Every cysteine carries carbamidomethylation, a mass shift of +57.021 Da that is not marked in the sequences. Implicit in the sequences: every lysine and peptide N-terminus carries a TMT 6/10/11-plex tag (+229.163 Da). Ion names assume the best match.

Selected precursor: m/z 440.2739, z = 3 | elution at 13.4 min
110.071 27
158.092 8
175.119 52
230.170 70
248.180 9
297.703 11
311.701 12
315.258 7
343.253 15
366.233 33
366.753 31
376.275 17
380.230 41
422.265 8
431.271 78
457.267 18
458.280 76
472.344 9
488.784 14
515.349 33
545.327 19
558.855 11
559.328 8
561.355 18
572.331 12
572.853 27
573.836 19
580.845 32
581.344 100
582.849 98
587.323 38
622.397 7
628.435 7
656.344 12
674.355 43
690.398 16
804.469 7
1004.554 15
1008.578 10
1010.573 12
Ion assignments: 175.12 y1 +R, 366.75 y4++ +SIK, 431.27 y5++ +E, 488.78 y6++ +D, 343.25 b1 +L, 458.28 b2 +D, 587.32 b3 +E, 674.36 b4 +S, 572.85 b6++ +IK, 158.09 y1-NH3, 515.35 y2-NH3, 628.44 y3-NH3, 422.27 y5-H2O++, 656.34 b4-H2O, 315.26 a1, 559.33 a3, 230.17 intact tag
Best hit: LDESIKR
Assignment confidence: probable, 95%
Mods: only the fixed ones | Error: -1.8 ppm | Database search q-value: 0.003 | Protein: Probable Xaa-Pro aminopeptidase P (CTHT_0022480, G0S4E0) | Protein's organism: Chaetomium thermophilum | Residues whose order the peaks leave open: I5-K6

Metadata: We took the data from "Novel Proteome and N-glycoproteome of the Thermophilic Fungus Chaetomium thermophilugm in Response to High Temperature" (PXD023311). The biological material was derived from Thermochaetoides thermophila. Recorded for this sample: strain: CGMCC 3.17990; material: mycelium; medium: CCM medium; time: 3 days growth; temperature: 30, 50 and 55 °C mixed in one TMT set; fraction: 4. Protein cleavage by trypsin. MS/MS on Q Exactive Plus, fragmentation by HCD.